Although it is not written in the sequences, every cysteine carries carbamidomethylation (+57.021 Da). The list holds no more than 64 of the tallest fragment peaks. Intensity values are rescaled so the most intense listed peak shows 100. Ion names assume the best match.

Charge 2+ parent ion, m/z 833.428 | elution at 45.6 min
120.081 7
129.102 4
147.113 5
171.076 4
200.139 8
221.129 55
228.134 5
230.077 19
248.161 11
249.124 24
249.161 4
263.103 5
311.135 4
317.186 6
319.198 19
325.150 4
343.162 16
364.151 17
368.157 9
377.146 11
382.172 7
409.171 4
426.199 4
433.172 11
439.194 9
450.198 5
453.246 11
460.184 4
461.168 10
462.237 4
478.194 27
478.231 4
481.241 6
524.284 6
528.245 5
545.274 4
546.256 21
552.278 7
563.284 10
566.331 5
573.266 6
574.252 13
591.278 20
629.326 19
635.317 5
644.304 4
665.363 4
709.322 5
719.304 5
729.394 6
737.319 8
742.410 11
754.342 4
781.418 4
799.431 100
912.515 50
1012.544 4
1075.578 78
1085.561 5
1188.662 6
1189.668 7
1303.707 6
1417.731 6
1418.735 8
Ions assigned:
* 147.113 = y1
* 248.161 = y2
* 319.198 = y3
* 629.326 = y7
* 742.410 = y8
* 799.431 = y9
* 912.515 = y10
* 1075.578 = y11
* 1188.662 = y12
* 1417.731 = y14
* 249.124 = b2
* 364.151 = b3
* 478.194 = b4
* 591.278 = b5
* 754.342 = b6
* 129.102 = y1-H2O
* 781.418 = y9-H2O
* 460.184 = b4-H2O
* 461.168 = b4-NH3
* 573.266 = b5-H2O
* 574.252 = b5-NH3
* 737.319 = b6-NH3
* 221.129 = a2
* 450.198 = a4
* 563.284 = a5
* 200.139 = int NI-CO
* 228.134 = int NI
* 230.077 = int DN
* 263.103 = int FD
* 311.135 = int N[Ammonia-loss]GGV
* 325.150 = int GIN[Ammonia-loss]G
* 343.162 = int DNI
* 377.146 = int FDN
* 120.081 = imm(F)
* 1189.668 = y12 M+1
* 1418.735 = y14 M+1
Candidate sequences:
1) TFDNIYIGIN[Ammonia-loss]GGVATK (favoured, 70%)
Precursor neutral mass: 1664.841 Da

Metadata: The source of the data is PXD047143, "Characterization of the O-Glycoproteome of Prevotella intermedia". Species: Prevotella intermedia ATCC 25611 = DSM 20706. Sample details: strain: ATCC 25611. enzyme=trypsin. The instrument was Orbitrap Fusion Lumos.